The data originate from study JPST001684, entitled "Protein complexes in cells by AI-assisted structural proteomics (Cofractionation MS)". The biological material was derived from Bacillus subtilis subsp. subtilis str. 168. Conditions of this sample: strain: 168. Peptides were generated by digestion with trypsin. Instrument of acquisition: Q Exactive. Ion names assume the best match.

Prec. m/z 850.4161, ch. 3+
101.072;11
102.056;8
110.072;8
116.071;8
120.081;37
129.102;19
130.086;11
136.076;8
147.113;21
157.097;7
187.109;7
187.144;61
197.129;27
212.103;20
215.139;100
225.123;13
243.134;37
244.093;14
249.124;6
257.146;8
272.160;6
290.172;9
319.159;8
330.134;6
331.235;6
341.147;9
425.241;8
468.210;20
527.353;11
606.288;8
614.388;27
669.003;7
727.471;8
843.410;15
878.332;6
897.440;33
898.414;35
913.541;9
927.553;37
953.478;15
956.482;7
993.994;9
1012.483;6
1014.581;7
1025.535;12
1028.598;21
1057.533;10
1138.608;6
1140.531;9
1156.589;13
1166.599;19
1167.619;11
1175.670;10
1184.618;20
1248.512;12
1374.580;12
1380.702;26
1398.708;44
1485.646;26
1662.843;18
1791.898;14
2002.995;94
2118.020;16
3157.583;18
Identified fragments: 147.113 (y1+ +K); 331.235 (y3+ +AL); 527.353 (y5+ +PV); 614.388 (y6+ +S); 727.471 (y7+ +I); 927.553 (y9+ +GE[Methyl]); 1028.598 (y10+ +T); 1175.670 (y11+ +F); 157.097 (b2+ +VG); 1374.580 (b13+); 130.086 (y1-NH3+); 129.102 (a2+); 101.072 (immonium Q); 102.056 (immonium E); 110.072 (immonium H); 120.081 (immonium F)
Plausible peptides:
- VGAQNM[Oxidation]HFEESGAFTGE[Methyl]ISPVALK: doubtful, 35%